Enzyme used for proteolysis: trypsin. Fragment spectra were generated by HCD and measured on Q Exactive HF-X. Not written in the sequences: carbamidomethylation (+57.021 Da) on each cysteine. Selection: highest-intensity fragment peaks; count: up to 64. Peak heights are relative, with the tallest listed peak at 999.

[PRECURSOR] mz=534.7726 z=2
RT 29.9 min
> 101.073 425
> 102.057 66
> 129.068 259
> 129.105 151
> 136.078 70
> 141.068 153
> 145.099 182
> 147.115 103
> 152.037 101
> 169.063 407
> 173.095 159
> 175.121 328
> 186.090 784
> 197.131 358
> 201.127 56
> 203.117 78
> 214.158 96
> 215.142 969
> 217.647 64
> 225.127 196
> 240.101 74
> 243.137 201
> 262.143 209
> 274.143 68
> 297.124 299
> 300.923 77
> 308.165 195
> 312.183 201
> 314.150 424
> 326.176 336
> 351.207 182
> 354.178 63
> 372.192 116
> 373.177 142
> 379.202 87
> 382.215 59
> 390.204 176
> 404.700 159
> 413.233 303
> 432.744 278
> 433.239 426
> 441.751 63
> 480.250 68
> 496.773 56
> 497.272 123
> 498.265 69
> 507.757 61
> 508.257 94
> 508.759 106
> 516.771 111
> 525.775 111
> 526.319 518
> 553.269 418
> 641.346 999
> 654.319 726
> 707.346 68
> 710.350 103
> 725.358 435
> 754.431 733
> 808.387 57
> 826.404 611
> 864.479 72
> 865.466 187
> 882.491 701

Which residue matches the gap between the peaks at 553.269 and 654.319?
The gap equals 101.050 and corresponds to threonine (T), which has a residue mass of 101.048.

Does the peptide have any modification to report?
No, none to report.

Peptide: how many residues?
It contains 9 residues.

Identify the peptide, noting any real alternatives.
1. ELTATYQDK (high, 99%)

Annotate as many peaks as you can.
imm Q: 101.07
a1: 102.06
y1-H2O: 129.11
imm Y: 136.08
y1: 147.12
a2: 215.14
b2-H2O: 225.13
b2: 243.14
y2: 262.14
int(TAT): 274.14
b3-H2O: 326.18
y6-H2O²⁺: 354.18
y3-H2O: 372.19
y3-NH3: 373.18
y3: 390.20
y7-H2O²⁺: 404.70
b5-H2O: 498.27
y4: 553.27
y5: 654.32
y6-H2O: 707.35
y6: 725.36
y7-H2O: 808.39
y7: 826.40
Looks chimeric with: GQQIDLTHR/2 at m/z 534.29, with y1 175.12, b2 186.09, y2 312.18, b3 314.15, y3 413.23, y4 526.32, y5 641.35, y6 754.43, y7 882.49